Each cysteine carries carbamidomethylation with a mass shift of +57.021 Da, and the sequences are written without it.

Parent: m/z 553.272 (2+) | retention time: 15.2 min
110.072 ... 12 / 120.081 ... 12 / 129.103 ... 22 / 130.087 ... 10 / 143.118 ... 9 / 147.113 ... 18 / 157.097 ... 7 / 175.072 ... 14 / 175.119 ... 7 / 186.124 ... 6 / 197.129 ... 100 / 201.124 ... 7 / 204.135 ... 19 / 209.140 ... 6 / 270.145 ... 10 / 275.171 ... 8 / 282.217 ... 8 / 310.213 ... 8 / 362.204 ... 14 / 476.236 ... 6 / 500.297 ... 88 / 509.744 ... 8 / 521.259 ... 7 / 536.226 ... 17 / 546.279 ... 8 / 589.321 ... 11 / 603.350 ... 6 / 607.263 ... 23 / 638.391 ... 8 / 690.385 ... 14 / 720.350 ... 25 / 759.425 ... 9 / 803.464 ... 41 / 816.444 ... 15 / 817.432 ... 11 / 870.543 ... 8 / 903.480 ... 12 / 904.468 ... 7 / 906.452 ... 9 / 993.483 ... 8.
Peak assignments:
  147.113 y1
  476.236 y4
  589.321 y5
  759.425 y7
  816.444 y8
  903.480 y9
  129.103 y1-H2O
  130.087 y1-NH3
  175.072 a2
Rank 1: DSSGGIIEAEK
Match confidence: secure
Close rivals: nothing close
Monoisotopic mass: 1104.5299 Da; Share of listed intensity explained: 19%; Protein match: Protocadherin Fat 1 (LOC103908636, A0A8M9Q7F8); Location: 1438-1448; Observed mass: 1104.529 Da; Cleavage: one end was not made by the enzyme; Order not fixed by the main ion series: D1-S2, G5-I6, E8-E10

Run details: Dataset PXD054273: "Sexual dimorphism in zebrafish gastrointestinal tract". The material is from Danio rerio. The sample: material: gastrointestinal tract. Protein cleavage by trypsin. The peptide ions were fragmented by HCD; the mass spectrometer was Q Exactive HF.